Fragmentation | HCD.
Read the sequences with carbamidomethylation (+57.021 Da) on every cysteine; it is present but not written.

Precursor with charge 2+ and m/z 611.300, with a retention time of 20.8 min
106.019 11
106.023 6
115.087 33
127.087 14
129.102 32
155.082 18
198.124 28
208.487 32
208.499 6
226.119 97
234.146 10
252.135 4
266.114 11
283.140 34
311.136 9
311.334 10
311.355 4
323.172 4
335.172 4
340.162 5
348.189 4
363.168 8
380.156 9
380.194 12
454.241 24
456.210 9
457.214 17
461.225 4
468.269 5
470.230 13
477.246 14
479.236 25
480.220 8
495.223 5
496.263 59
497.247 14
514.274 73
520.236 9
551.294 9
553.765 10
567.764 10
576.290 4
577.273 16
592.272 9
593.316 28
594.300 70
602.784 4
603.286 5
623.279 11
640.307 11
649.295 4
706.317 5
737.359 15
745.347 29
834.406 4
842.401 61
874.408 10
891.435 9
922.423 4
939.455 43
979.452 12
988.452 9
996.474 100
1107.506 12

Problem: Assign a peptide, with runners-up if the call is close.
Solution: PQGPPPQGDNKS, probability 99%

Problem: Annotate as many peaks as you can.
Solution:
y10	996.474
b2	226.119
y8	842.401
y9	939.455
b3	283.140
y7	745.347
a2	198.124
int GP	155.082
b5	477.246
int GP-CO	127.087
y9²⁺	470.230
b4	380.194
y10-NH3	979.452
y11-NH3	1107.506
b3-NH3	266.114
int PQGDNK	640.307
y11-H2O²⁺	553.765
b9	874.408
y2	234.146
int PPPQGD	592.272
y5	520.236
b10	988.452
b4-NH3	363.168
int PPQGD	495.223
precursor-NH3²⁺ 13C	603.286
precursor-NH3²⁺	602.784
int PPQ	323.172
y9-H2O²⁺	461.225
y3	348.189
y9-NH3	922.423
int GPP	252.135